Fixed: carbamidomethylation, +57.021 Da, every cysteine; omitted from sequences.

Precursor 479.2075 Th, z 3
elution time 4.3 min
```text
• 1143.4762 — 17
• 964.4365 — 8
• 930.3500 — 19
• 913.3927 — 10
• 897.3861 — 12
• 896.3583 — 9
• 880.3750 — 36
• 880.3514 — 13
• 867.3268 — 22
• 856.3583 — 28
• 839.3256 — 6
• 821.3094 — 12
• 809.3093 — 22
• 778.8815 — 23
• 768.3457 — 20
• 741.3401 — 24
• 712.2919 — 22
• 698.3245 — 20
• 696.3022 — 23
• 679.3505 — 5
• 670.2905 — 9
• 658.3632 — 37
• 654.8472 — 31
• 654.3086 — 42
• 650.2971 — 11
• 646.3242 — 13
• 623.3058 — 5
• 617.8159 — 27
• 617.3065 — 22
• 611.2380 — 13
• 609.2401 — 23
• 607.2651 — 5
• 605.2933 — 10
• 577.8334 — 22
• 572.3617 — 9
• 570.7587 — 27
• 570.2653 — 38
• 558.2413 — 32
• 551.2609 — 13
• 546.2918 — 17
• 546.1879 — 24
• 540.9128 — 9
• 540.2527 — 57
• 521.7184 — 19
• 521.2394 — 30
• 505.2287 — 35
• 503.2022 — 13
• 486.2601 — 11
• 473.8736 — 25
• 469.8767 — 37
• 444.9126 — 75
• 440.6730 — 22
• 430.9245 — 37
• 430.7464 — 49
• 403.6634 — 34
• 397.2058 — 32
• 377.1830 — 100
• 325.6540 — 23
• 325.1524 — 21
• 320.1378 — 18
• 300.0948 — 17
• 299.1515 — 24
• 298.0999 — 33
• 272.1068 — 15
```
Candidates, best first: {"HCPKGDSNYSDR": "90%"}
Error: +4.2 ppm
Matched intensity: 19%
Bonds covered: 5 of 11
Order not shown by the fragments: H1-C2, K4-G5, D6-N8, S10-R12
Ion assignments:
```text
• 1143.4762 — 17 ?
• 964.4365 — 8 ?
• 930.3500 — 19 ?
• 913.3927 — 10 ?
• 897.3861 — 12 ?
• 896.3583 — 9 y8-NH3
• 880.3750 — 36 ?
• 880.3514 — 13 ?
• 867.3268 — 22 ?
• 856.3583 — 28 y7
• 839.3256 — 6 y7-NH3
• 821.3094 — 12 ?
• 809.3093 — 22 ?
• 778.8815 — 23 ?
• 768.3457 — 20 ?
• 741.3401 — 24 ?
• 712.2919 — 22 ?
• 698.3245 — 20 ?
• 696.3022 — 23 ?
• 679.3505 — 5 ?
• 670.2905 — 9 ?
• 658.3632 — 37 ?
• 654.8472 — 31 ?
• 654.3086 — 42 ?
• 650.2971 — 11 ?
• 646.3242 — 13 ?
• 623.3058 — 5 ?
• 617.8159 — 27 ?
• 617.3065 — 22 ?
• 611.2380 — 13 ?
• 609.2401 — 23 ?
• 607.2651 — 5 ?
• 605.2933 — 10 ?
• 577.8334 — 22 ?
• 572.3617 — 9 ?
• 570.7587 — 27 ?
• 570.2653 — 38 ?
• 558.2413 — 32 ?
• 551.2609 — 13 ?
• 546.2918 — 17 ?
• 546.1879 — 24 ?
• 540.9128 — 9 ?
• 540.2527 — 57 y4
• 521.7184 — 19 b9-NH3++
• 521.2394 — 30 y9++
• 505.2287 — 35 ?
• 503.2022 — 13 ?
• 486.2601 — 11 ?
• 473.8736 — 25 ?
• 469.8767 — 37 ?
• 444.9126 — 75 ?
• 440.6730 — 22 ?
• 430.9245 — 37 ?
• 430.7464 — 49 ?
• 403.6634 — 34 ?
• 397.2058 — 32 ?
• 377.1830 — 100 y3
• 325.6540 — 23 ?
• 325.1524 — 21 ?
• 320.1378 — 18 ?
• 300.0948 — 17 ?
• 299.1515 — 24 ?
• 298.0999 — 33 b2
• 272.1068 — 15 ?
```

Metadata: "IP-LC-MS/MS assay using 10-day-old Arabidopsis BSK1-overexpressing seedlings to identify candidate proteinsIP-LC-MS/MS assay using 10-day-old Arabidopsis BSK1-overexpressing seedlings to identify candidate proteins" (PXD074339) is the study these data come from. The specimen is from Arabidopsis thaliana. The sample: material: seedlings; time: 10 days; extract: anti-GFP immunoprecipitation. Enzymatic digestion was performed using trypsin. Instrument: timsTOF Pro (fragmentation by CID).